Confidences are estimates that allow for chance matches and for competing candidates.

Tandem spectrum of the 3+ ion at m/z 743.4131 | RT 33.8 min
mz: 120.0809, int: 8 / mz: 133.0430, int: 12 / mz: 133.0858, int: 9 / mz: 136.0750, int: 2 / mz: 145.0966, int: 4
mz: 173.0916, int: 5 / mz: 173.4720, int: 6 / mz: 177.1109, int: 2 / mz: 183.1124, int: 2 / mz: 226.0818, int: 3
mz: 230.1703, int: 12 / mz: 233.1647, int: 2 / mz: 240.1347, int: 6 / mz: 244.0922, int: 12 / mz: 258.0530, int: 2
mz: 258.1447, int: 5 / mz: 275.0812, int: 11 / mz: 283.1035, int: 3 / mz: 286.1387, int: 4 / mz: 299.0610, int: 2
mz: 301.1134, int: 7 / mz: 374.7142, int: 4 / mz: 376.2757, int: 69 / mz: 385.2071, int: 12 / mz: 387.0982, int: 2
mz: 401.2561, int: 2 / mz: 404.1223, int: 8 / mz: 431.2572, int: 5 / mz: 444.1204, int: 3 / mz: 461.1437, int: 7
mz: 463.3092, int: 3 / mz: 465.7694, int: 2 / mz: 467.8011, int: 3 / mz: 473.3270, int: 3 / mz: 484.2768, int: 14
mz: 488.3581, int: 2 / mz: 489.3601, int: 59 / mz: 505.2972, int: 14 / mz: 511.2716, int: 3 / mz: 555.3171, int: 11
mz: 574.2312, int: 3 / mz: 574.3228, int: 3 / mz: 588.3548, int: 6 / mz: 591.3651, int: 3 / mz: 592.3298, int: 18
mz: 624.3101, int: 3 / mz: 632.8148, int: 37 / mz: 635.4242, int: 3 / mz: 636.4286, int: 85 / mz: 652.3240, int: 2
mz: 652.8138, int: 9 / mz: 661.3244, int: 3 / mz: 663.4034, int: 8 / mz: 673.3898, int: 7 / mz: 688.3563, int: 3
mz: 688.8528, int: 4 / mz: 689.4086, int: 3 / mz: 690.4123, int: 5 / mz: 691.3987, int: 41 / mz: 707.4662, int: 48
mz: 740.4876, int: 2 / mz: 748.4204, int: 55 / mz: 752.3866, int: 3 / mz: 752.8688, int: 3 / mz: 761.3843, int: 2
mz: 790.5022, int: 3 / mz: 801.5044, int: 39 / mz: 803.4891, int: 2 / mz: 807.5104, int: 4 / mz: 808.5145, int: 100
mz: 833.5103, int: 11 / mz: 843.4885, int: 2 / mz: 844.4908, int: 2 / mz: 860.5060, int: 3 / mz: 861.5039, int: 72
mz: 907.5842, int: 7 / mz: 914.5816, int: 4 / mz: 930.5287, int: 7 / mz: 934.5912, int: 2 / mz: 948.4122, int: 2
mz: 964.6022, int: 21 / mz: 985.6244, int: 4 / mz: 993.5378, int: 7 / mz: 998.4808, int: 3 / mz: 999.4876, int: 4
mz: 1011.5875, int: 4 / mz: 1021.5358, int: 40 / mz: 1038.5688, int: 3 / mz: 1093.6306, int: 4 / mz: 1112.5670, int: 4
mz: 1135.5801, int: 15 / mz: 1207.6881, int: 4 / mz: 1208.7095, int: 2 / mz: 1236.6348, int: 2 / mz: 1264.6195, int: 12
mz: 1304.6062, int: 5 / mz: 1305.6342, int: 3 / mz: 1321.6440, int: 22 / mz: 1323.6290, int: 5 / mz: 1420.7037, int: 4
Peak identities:
| m/z | ion |
|---|---|
| 120.0809 | immonium F |
| 133.0430 | immonium C(cam) |
| 145.0966 | int TA-CO |
| 173.0916 | int TA |
| 226.0818 | int NE-H2O |
| 230.1703 | tag ion |
| 240.1347 | int GVT-H2O |
| 244.0922 | int NE |
| 258.1447 | int GVT |
| 275.0812 | int C[+57.0215]N |
| 283.1035 | int NEG-H2O |
| 286.1387 | int EGV |
| 301.1134 | int NEG |
| 376.2757 | y1 |
| 404.1223 | int C[+57.0215]NE |
| 461.1437 | int C[+57.0215]NEG |
| 489.3601 | y2 |
| 505.2972 | b2 |
| 574.3228 | b3-H2O |
| 592.3298 | b3 |
| 636.4286 | y3 |
| 663.4034 | a4 |
| 673.3898 | b4-H2O |
| 691.3987 | b4 |
| 707.4662 | y4 |
| 748.4204 | b5 |
| 790.5022 | y5-H2O |
| 808.5145 | y5 |
| 833.5103 | a6 |
| 843.4885 | b6-H2O |
| 844.4908 | b6-H2O M+1 |
| 861.5039 | b6 |
| 907.5842 | y6 |
| 964.6022 | y7 |
| 993.5378 | a7 |
| 1021.5358 | b7 |
| 1135.5801 | b8 |
| 1207.6881 | y9 |
| 1264.6195 | b9 |
| 1304.6062 | b10-NH3 |
| 1321.6440 | b10 |
| 1420.7037 | b11 |
Best candidate: [+229.1629]-FQSVGLC[+57.0215]NEGVTAFLK[+229.1629] (99%)
PTMs: a TMT 6/10/11-plex tag on the N-terminus, carbamidomethylation on C7 and a TMT 6/10/11-plex tag on K16 | Chemical formula: C95[13C]8H164N22[15N]2O28S | Cleavages seen: 14 of 15 | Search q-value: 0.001 | Precursor neutral mass: 2227.217 Da

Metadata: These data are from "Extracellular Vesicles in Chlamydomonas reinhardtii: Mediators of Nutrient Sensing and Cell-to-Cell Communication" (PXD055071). Sampled organism(s): Chlamydomonas reinhardtii. The sample: material: extracellular vesicles from culture medium. Protein cleavage by trypsin. Instrument: Orbitrap Fusion; fragmentation: HCD.